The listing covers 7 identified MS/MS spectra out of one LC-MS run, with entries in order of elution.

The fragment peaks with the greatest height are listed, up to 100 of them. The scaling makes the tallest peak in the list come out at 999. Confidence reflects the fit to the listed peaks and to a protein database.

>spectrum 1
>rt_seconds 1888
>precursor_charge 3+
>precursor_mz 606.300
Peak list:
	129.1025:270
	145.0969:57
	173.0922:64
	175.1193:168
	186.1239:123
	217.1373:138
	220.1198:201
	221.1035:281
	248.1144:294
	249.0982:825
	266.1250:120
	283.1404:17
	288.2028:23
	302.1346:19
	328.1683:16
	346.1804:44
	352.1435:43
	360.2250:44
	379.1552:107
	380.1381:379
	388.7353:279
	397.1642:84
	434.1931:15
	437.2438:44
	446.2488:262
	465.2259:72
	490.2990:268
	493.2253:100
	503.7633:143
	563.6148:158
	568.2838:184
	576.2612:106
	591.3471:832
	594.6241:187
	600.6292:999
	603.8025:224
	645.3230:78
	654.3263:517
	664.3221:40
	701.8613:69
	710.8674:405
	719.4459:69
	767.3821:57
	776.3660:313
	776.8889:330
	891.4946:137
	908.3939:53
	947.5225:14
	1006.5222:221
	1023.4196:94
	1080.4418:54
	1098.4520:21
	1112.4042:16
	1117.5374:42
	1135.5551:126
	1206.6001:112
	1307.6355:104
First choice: QHMLTAEDDGKTTTIR
Match probability: 99%
Other contenders: -
Monoisotopic mass: 1815.8785 Da; Stretches of unproven order: none
Ions assigned:
* 175.12 = y1
* 288.20 = y2
* 490.30 = y4
* 591.35 = y5
* 719.45 = y6
* 360.23 = y6^2
* 388.74 = y7^2
* 891.49 = y8
* 446.25 = y8^2
* 1006.52 = y9
* 503.76 = y9^2
* 1135.56 = y10
* 568.28 = y10^2
* 1206.60 = y11
* 603.80 = y11^2
* 1307.64 = y12
* 654.33 = y12^2
* 710.87 = y13^2
* 563.61 = y15^3
* 266.13 = b2
* 397.16 = b3
* 1098.45 = b10
* 186.12 = y3-H2O^2
* 437.24 = y8-H2O^2
* 645.32 = y12-H2O^2
* 701.86 = y13-H2O^2
* 767.38 = y14-H2O^2
* 248.11 = b2-H2O
* 249.10 = b2-NH3
* 379.16 = b3-H2O
* 380.14 = b3-NH3
* 493.23 = b4-NH3
* 664.32 = b6-H2O
* 908.39 = b8-H2O
* 1023.42 = b9-H2O
* 1080.44 = b10-H2O
* 600.63 = parent-NH3^3
* 145.10 = int TA-CO
* 173.09 = int TA
* 302.13 = int TAE
* 328.17 = int MLT-H2O
* 346.18 = int MLT

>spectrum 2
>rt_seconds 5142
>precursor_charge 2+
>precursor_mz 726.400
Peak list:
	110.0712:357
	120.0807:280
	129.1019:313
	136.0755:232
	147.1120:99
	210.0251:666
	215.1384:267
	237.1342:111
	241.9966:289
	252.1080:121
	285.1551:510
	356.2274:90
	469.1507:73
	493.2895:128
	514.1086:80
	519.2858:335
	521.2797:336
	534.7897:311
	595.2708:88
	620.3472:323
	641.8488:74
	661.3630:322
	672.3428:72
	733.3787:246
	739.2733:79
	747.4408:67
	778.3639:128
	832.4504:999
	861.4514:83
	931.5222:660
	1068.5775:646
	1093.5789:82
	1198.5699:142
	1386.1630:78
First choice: GLNVHVVVDAVSSR
Match probability: 90%
Other contenders: -
Monoisotopic mass: 1450.7892 Da; Stretches of unproven order: G1-N3, V8-D9, A10-R14
Ions assigned:
* 519.29 = y5
* 733.38 = y7
* 832.45 = y8
* 931.52 = y9
* 1068.58 = y10
* 534.79 = y10^2
* 285.16 = b3
* 521.28 = b5
* 620.35 = b6
* 493.29 = a5
* 237.13 = int VH
* 110.07 = H immonium

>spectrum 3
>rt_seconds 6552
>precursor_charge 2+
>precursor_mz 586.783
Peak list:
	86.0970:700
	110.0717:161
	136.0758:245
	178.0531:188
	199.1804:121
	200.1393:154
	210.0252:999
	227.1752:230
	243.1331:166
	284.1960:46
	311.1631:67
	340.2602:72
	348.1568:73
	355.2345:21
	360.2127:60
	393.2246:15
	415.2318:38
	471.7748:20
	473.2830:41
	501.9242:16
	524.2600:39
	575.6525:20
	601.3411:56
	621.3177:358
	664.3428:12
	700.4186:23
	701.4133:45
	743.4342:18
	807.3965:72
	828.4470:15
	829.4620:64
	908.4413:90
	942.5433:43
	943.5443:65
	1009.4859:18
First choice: YTTWPMFAR
Match probability: 99%
Other contenders: -
Monoisotopic mass: 1171.5485 Da; Stretches of unproven order: F7-R9
Ions assigned:
* 393.22 = y3
* 524.26 = y4
* 621.32 = y5
* 311.16 = y5^2
* 807.40 = y6
* 908.44 = y7
* 1009.49 = y8
* 348.16 = b3-H2O
* 136.08 = Y immonium

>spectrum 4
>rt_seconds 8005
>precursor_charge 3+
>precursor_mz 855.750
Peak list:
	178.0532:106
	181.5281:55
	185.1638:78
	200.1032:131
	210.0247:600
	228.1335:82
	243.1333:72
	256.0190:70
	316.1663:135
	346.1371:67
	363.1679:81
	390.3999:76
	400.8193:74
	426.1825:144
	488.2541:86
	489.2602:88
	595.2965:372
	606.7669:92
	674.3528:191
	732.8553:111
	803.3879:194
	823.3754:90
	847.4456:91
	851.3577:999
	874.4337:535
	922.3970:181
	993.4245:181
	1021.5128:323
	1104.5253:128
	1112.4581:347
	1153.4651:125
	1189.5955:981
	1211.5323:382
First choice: AQIDNAYEALSAEPAFAESVQNAR
Match probability: 90%
Other contenders: -
Monoisotopic mass: 2564.2143 Da; Stretches of unproven order: A1-Q2, I3-E13, P14-A15, S19-V20, Q21-R24
Ions assigned:
* 488.25 = y4
* 674.35 = y6
* 803.39 = y7
* 874.43 = y8
* 1021.51 = y9
* 1189.60 = y11
* 595.30 = y11^2
* 200.10 = b2
* 316.17 = int PAF
Probably mixed in: GGYGGGYAQDSVVMAC[+57.0215]AAPMMEMGR (3+, m/z 856.03): y7 851.36, y9 993.42, b12 1112.46, b13 1211.53

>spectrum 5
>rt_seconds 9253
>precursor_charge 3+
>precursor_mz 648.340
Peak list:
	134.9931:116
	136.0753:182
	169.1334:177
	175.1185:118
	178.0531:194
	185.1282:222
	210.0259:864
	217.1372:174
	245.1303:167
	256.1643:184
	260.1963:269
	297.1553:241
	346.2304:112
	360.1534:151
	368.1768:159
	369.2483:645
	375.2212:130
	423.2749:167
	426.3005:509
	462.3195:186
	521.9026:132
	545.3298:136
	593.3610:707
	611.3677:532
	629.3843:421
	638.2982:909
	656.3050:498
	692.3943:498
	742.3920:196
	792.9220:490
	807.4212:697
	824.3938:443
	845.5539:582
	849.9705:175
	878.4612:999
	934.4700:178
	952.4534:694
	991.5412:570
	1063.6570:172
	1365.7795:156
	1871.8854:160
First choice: TPC[+57.0215]PLSPAQLADFGLDIK
Match probability: 99%
Other contenders: -
Monoisotopic mass: 1941.9870 Da; Stretches of unproven order: T1-S6, P7-A8, G14-L15, I17-K18
Ions assigned:
* 260.20 = y2
* 375.22 = y3
* 545.33 = y5
* 692.39 = y6
* 807.42 = y7
* 878.46 = y8
* 991.54 = y9
* 656.31 = b6
* 824.39 = b8
* 952.45 = b9
* 638.30 = b6-H2O
* 185.13 = int LA
* 297.16 = int PAQ

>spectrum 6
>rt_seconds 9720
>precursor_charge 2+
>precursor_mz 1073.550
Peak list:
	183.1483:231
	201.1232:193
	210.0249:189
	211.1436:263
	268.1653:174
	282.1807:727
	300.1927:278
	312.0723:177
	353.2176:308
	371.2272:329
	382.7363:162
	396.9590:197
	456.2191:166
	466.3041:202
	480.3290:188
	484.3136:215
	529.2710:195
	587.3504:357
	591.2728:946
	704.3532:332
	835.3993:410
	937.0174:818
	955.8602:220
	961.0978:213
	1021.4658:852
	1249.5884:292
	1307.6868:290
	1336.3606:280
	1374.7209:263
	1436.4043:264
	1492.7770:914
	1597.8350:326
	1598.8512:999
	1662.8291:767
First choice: LSVLALDNAEVWMINESNK
Match probability: 90%
Other contenders: -
Monoisotopic mass: 2145.0776 Da; Stretches of unproven order: L1-S2, L4-A5, L6-A9, E10-V11, N15-K19
Ions assigned:
* 591.27 = y5
* 704.35 = y6
* 835.40 = y7
* 1021.47 = y8
* 1249.59 = y10
* 201.12 = b2
* 300.19 = b3
* 484.31 = b5
* 282.18 = b3-H2O
* 466.30 = b5-H2O
* 371.23 = int SVLA

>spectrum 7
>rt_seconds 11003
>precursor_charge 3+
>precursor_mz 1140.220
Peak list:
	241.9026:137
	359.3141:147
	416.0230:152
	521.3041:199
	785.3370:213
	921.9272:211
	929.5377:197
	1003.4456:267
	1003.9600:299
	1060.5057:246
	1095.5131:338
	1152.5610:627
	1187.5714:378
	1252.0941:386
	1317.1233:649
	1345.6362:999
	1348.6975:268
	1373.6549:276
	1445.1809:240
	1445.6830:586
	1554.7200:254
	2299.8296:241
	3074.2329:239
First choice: SLLSEGSLEEAIALYSC[+57.0215]IHPSYSNEFFVQK
Match probability: 90%
Other contenders: -
Monoisotopic mass: 3417.6439 Da; Stretches of unproven order: S1-E5, G6-E9, A11-I12, A13-L14, S16-H19, P20-F26, F27-K30
Ions assigned:
* 521.30 = y4
* 1345.64 = y11
* 921.93 = y15^2
* 1003.45 = y16^2
* 1095.51 = y18^2
* 1187.57 = y20^2
* 1252.09 = y21^2
* 1445.18 = y25^2
* 1445.68 = y25^2 13C

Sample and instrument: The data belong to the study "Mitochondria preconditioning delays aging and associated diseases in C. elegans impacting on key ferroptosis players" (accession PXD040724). Sample source (organism): Caenorhabditis elegans. Recorded for this sample: material: whole worms; extract: tryptic digest of worm lysate. Cleaved with trypsin. These spectra were measured on Q Exactive.